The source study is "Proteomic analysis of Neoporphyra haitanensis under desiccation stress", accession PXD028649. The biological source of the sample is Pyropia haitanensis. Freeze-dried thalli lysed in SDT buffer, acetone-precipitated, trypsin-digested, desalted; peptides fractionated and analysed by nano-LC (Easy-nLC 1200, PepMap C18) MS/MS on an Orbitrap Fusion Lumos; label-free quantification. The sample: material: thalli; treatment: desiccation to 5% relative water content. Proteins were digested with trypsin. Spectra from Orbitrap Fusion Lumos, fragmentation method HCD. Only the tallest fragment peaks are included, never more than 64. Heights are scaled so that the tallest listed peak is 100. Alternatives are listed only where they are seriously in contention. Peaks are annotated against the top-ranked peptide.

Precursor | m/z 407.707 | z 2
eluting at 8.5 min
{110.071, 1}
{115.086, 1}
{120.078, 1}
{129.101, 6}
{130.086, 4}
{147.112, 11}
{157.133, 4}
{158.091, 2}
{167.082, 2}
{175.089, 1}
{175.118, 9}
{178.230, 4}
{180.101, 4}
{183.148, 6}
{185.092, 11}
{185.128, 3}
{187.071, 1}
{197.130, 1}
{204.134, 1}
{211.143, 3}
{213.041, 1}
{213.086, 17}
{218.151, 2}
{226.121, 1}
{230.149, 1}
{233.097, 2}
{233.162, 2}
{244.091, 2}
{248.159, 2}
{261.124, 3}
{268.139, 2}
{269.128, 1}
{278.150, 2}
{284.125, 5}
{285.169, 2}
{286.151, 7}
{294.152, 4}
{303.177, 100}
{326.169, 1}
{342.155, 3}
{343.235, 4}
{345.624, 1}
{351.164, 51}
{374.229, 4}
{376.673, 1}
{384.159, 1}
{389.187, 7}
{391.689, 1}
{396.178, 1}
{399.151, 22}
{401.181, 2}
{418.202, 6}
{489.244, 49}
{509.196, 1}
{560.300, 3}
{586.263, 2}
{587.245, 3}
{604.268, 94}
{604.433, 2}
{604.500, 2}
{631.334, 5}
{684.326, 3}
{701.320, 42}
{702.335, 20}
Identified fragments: y(2) 303.177, y(5) 604.268, y(6) 2+ 351.164, y(4) 489.244, y(6) 701.320, PDAD internal 399.151, PD internal 213.086, PD-CO internal 185.092, y(1) 175.118, y(2)-NH3 286.151, y(3) 418.202, a(2) 183.148, PDA internal 284.125, b(2) 211.143, y(5)-NH3 587.245, y(6)-H2O 2+ 342.155, DQ internal 244.091, y(5)-H2O 586.263, y(3)-NH3 401.181, y(2)-H2O 285.169, y(1)-NH3 158.091, b(3) 326.169, DA internal 187.071
Top candidate: LPDADQR (very strong)
PTMs: none
Explained intensity: 78%
Backbone bonds with an ion: 6 of 6
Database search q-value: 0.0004
Precursor neutral mass: 813.399 Da
Order not fixed by the main ion series: none